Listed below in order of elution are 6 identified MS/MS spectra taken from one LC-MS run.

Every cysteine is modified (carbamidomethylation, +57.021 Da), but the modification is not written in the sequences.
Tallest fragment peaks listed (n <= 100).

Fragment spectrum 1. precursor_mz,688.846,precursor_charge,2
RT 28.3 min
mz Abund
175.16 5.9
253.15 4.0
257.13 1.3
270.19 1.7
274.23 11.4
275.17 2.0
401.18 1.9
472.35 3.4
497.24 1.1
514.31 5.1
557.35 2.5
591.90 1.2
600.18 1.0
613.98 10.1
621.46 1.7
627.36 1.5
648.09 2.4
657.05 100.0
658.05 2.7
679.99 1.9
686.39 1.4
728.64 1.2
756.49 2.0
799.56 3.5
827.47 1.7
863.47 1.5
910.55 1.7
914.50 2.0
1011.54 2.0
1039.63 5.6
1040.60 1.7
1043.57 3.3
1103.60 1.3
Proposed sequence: LREDIEAM[+15.9949]EVR, 99%
Modifications: oxidation on M8 | Matched intensity: 19% | Cleavages seen: 6 of 10
Peak annotations: 274.23: y2 | 175.16: y1 | 514.31: b4 | 253.15: b2-NH3 | 799.56: a7 | 827.47: b7 | 270.19: b2 | 627.36: b5 | 497.24: b4-NH3

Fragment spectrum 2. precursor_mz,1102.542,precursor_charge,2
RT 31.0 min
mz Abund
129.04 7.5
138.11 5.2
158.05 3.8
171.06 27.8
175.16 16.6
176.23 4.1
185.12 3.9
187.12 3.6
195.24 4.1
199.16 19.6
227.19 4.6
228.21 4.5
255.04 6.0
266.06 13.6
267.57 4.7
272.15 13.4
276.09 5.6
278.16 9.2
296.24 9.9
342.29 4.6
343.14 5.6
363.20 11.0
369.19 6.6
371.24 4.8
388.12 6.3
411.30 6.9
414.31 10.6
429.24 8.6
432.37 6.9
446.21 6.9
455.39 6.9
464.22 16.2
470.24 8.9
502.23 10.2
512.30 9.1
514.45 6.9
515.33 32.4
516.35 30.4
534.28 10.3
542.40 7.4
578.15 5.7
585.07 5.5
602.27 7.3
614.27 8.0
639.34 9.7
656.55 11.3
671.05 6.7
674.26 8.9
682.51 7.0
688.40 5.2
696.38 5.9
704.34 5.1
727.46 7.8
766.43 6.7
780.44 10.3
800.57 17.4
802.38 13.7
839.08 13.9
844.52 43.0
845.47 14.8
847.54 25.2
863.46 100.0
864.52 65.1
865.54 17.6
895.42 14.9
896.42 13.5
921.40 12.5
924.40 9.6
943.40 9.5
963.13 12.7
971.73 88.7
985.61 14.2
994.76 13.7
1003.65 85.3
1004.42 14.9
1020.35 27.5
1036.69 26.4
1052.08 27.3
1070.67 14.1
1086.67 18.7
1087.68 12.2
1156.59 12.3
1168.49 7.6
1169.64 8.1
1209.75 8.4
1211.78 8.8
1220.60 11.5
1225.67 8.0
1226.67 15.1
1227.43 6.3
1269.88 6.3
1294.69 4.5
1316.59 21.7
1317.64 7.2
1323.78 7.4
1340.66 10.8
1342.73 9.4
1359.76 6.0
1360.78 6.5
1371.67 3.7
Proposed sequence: TPPPAPANSSQAPTTM[+15.9949]GPAAAPR, 99%
Modifications: oxidation on M16 | Matched intensity: 21% | Cleavages seen: 11 of 22
Peak annotations: 1003.65: y21 2+ | 171.06: a2 | 1052.08: y22 2+ | 199.16: b2 | 175.16: y1 | 464.22: b5 | 272.15: y2 | 1156.59: y12 | 414.31: y4 | 296.24: b3 | 639.34: y7 | 278.16: b3-H2O | 614.27: b7-H2O | 446.21: b5-H2O | 343.14: y3 | 158.05: y1-NH3 | 1371.67: y14

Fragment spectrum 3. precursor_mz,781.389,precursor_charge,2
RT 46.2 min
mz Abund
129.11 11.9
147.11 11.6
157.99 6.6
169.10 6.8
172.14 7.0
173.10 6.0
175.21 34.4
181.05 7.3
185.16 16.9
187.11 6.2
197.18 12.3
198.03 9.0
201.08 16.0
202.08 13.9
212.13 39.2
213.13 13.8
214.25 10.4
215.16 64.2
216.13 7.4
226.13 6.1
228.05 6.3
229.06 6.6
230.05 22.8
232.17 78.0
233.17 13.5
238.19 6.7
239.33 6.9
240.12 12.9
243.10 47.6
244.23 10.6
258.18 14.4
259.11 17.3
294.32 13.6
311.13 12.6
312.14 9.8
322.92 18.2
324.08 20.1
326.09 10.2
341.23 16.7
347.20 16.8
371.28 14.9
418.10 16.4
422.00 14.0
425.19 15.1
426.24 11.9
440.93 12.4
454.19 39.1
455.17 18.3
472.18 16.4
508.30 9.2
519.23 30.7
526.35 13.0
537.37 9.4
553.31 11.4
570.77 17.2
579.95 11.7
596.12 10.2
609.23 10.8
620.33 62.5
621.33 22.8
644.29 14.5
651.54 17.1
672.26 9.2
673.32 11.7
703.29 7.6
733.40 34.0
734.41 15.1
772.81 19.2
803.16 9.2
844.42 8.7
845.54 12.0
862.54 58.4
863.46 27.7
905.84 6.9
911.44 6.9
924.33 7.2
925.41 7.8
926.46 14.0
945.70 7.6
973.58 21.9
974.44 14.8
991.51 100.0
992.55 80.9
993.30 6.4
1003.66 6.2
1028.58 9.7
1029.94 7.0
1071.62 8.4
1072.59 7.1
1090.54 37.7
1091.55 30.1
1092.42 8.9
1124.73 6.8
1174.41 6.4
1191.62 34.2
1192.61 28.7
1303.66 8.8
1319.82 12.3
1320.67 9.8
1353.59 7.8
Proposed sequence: LEQTVEEITTADGR, 99%
Modifications: none | Matched intensity: 49% | Cleavages seen: 12 of 13
Peak annotations: 991.51: y9 | 232.17: y2 | 215.16: a2 | 620.33: y6 | 862.54: y8 | 243.10: b2 | 454.19: b4-H2O | 1090.54: y10 | 175.21: y1 | 1191.62: y11 | 733.40: y7 | 519.23: y5 | 1091.55: y10 isotope | 1192.61: y11 isotope | 863.46: y8 isotope | 621.33: y6 isotope | 347.20: y3 | 418.10: y4 | 472.18: b4 | 734.41: y7 isotope | 371.28: b3 | 1319.82: y12 | 553.31: b5-H2O | 1320.67: y12 isotope | 844.42: y8-H2O | 925.41: b8-NH3 | 226.13: b2-NH3

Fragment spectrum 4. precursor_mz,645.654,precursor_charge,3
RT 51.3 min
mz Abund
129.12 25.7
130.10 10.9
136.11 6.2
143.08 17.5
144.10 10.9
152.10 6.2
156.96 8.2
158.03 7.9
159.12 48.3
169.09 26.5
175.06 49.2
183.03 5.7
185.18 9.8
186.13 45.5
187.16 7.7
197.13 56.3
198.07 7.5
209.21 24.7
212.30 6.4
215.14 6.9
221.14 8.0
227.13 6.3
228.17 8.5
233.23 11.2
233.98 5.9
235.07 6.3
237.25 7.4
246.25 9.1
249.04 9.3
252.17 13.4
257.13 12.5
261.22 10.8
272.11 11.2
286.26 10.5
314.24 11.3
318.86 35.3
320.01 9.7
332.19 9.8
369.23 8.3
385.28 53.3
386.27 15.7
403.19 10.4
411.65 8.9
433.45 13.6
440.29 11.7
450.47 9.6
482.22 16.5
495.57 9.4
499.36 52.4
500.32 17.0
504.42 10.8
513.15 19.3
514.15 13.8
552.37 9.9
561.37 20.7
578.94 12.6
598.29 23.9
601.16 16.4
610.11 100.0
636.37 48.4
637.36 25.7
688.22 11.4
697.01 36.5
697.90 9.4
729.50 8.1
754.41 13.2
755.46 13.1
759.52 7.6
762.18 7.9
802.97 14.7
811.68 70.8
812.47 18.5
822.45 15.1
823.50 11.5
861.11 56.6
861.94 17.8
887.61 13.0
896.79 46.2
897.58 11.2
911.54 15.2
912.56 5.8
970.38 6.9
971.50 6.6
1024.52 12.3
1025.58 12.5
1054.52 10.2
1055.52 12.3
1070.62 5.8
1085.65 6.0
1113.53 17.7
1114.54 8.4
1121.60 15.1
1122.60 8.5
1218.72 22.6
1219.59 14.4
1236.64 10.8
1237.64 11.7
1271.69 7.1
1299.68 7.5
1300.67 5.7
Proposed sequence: [+42.0106]-TAVNDRPDTTWHNPLR, 99%
Modifications: acetylation on the N-terminus | Matched intensity: 47% | Cleavages seen: 12 of 15
Peak annotations: 811.68: y13 2+ | 861.11: y14 2+ | 197.13: b2-H2O | 385.28: y3 | 499.36: y4 | 175.06: y1 | 636.37: y5 | 159.12: imm W | 896.79: y15 2+ | 697.01: y11 2+ | 318.86: y5 2+ | 637.36: y5 isotope | 598.29: y15 3+ | 1113.53: b10 | 500.32: y4 isotope | 386.27: y3 isotope | 911.54: b8 | 1121.60: y9-H2O | 822.45: y6 | 754.41: y12 2+ | 1024.52: y8 | 314.24: b3 | 1236.64: y10 | 286.26: a3 | 1122.60: y9-H2O isotope | 1114.54: b10 isotope | 1299.68: b11 | 215.14: b2 | 912.56: b8 isotope | 1300.67: b11 isotope

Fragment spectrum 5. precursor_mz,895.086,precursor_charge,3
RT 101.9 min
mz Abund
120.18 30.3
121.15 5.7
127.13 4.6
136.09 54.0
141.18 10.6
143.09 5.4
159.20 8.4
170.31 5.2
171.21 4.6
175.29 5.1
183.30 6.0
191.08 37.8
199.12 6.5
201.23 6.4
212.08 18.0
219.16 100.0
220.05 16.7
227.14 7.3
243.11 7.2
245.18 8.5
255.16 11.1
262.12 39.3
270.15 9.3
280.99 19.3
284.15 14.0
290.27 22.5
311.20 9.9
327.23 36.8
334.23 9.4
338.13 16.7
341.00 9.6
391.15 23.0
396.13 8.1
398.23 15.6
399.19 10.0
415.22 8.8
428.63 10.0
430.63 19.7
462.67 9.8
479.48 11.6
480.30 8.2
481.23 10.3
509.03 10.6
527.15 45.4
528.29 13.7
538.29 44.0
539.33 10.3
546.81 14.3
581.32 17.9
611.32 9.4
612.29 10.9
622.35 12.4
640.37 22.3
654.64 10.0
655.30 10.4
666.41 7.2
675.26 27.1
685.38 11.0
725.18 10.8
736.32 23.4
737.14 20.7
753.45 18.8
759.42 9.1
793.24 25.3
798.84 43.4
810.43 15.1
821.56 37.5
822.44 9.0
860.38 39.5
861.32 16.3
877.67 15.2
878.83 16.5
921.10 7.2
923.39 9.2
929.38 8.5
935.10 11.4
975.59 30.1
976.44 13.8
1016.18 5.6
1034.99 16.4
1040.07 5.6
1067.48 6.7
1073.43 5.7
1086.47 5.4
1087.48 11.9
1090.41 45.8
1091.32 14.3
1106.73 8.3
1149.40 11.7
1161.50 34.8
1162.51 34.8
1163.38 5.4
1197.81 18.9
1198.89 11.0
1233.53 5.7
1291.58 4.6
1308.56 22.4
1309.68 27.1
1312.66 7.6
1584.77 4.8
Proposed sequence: FAAPGGDAELLGLYFADDGQHFESR, 99%
Modifications: none | Matched intensity: 50% | Cleavages seen: 19 of 24
Peak annotations: 219.16: b2 | 136.09: imm Y | 1090.41: y9 | 538.29: y4 | 798.84: y22 3+ | 860.38: y7 | 262.12: y2 | 191.08: a2 | 821.56: y14 2+ | 1161.50: y10 | 120.18: imm F | 975.59: y8 | 675.26: y5 | 736.32: y12 2+ | 391.15: y3 | 290.27: b3 | 1308.56: y11 | 1197.81: y22 2+ | 581.32: y10 2+ | 338.13: y5 2+ | 1034.99: y18 2+ | 861.32: y7 isotope | 1091.32: y9 isotope | 976.44: y8 isotope | 1149.40: y21 2+ | 539.33: y4 isotope | 929.38: b10 | 666.41: y17 3+ | 201.23: b2-H2O | 1233.53: y23 2+ | 175.29: y1 | 1584.77: y13 | 1291.58: y11-NH3

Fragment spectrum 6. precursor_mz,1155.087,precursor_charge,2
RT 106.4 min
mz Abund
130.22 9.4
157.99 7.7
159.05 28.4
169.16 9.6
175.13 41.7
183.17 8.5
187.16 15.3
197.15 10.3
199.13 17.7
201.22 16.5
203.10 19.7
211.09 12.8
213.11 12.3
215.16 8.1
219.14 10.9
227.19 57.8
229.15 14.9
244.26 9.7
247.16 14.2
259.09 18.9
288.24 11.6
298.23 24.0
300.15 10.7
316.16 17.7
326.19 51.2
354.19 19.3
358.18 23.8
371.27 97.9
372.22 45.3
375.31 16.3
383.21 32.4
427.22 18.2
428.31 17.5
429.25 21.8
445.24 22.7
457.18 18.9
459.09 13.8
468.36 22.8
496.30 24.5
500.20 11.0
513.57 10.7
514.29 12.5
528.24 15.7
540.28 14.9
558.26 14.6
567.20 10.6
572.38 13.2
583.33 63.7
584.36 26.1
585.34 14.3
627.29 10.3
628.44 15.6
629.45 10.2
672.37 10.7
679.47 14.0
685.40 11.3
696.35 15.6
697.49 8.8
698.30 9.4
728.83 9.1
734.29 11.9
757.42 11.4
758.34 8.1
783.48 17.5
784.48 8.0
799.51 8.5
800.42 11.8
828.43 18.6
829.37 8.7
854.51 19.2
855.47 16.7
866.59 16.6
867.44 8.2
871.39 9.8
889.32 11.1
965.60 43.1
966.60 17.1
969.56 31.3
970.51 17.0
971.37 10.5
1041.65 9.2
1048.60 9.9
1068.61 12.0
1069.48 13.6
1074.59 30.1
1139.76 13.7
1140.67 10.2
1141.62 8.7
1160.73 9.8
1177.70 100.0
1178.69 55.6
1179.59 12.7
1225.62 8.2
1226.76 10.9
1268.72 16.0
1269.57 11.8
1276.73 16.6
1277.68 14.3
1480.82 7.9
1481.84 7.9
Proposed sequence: MAMPEVGIGFVPDVGGTYLLSR, 90%
Modifications: none | Matched intensity: 21% | Cleavages seen: 7 of 21
Peak annotations: 1177.70: y11 | 1178.69: y11 isotope | 965.60: y9 | 175.13: y1 or a2 | 203.10: b2 | 316.16: b3-H2O | 966.60: y9 isotope | 1276.73: y12 | 866.59: y8 | 375.31: y3 | 1277.68: y12 isotope | 698.30: b7-H2O | 867.44: y8 isotope | 1481.84: y14 isotope | 1480.82: y14 | 157.99: y1-NH3

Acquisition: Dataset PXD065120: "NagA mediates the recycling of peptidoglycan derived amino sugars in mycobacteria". Taxonomy: Mycolicibacterium smegmatis. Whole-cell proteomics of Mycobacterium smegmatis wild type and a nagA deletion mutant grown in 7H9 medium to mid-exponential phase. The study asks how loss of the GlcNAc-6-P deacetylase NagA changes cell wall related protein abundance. Cells grown in 7H9 to OD600 0.8, lysed by lysozyme, bead-beating and sonication; proteins run briefly on SDS-PAGE, in-gel trypsin digestion; nanoLC on Orbitrap Fusion, HCD, label-free. Sample details: material: whole cells; medium: Middlebrook 7H9; time: mid-exponential phase (OD600 0.8); genotype: wild type. Protein digestion was performed with trypsin. MS instrument: Orbitrap Fusion. Expect fragment mass errors of up to 0.5 m/z.